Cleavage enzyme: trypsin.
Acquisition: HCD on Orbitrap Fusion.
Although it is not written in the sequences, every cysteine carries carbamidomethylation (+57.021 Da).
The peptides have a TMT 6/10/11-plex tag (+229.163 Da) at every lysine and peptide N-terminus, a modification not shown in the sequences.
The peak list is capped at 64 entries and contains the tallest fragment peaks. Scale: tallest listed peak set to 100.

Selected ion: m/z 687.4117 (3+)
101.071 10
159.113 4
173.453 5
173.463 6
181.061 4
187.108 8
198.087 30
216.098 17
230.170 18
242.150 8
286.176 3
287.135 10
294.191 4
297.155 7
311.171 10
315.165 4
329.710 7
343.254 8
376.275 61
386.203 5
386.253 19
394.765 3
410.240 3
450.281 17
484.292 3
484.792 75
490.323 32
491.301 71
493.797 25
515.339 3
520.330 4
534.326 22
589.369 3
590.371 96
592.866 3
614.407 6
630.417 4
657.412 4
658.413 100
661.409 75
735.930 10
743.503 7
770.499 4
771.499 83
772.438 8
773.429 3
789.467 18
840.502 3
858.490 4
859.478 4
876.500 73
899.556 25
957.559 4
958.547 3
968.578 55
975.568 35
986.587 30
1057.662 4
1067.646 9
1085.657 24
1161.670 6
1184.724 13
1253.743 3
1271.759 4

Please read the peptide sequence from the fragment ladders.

Precursor neutral mass is 2059.213 Da (m/z 687.4117, charge state 3+).

y series, C-terminal end first, starting from the mass of water plus a proton (19.018):
y1 376.275: +357.257 = K(+229.16)
y2 491.301: +115.026 = D
y3 590.371: +99.070 = V
y4 661.409: +71.038 = A
y5 789.467: +128.058 = Q
y6 876.500: +87.033 = S
y7 975.568: +99.068 = V
y9 1161.670: +186.102 = a gap that fits S + V (order open)
Between the last y ion and the whole peptide (MH+): 898.55 = an unread stretch

For the b series, read from the N-terminus and start from a proton (1.007):
b1 343.254: +342.247 = L/I with the terminal +229.16
b2 490.323: +147.069 = F
b4 658.413: +168.090 = a gap that fits A + P (order open)
b5 771.499: +113.086 = L/I
b6 899.556: +128.057 = Q
b7 986.587: +87.031 = S
b8 1085.657: +99.070 = V
b9 1184.724: +99.067 = V
b10 1271.759: +87.035 = S

From these steps alone: LF<168.090>LQSVVSQAVDK. Leu and Ile weigh the same, so both are written L.

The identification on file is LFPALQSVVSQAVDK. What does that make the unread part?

- PA: calculated 168.090, observed 168.090
Peptide mass: 2059.208 Da (calculated).

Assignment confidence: secure, 99%
Interpreted peaks: 101.071 = Imm-Q, 159.113 = internal SV-28, 187.108 = internal SV, 198.087 = internal QS-18, 216.098 = internal QS, 230.170 = whole tag, 242.150 = internal LQ, 286.176 = internal SVV, 287.135 = internal SQA, 297.155 = internal QSV-18, 315.165 = internal QSV, 343.254 = b1, 376.275 = y1, 386.203 = internal VSQA, 410.240 = internal PALQ, 490.323 = b2, 491.301 = y2, 590.371 = y3, 630.417 = a4, 658.413 = b4, 661.409 = y4, 743.503 = a5, 771.499 = b5, 772.438 = y5-17, 789.467 = y5, 858.490 = y6-18, 876.500 = y6, 899.556 = b6, 957.559 = y7-18, 958.547 = y7-17, 968.578 = b7-18, 975.568 = y7, 986.587 = b7, 1057.662 = a8, 1067.646 = b8-18, 1085.657 = b8, 1161.670 = y9, 1184.724 = b9, 1253.743 = b10-18, 1271.759 = b10